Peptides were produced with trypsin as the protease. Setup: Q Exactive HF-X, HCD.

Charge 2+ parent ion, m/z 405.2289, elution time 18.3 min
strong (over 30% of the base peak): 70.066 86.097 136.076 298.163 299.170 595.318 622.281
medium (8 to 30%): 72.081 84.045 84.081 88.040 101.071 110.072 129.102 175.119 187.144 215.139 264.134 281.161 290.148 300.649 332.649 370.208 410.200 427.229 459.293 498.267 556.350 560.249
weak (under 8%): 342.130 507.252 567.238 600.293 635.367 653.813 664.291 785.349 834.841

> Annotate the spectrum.
70.07: immonium P; 84.05: immonium Q-NH3; 86.10: immonium L/I; 101.07: immonium Q; 187.14: a2; 215.14: b2; 298.16: y5++; 370.21: y3; 498.27: y4; 595.32: y5

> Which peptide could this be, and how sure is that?
LTPQGQR(+10.01)
Probability correct: 90%
Lower-ranked matches: none close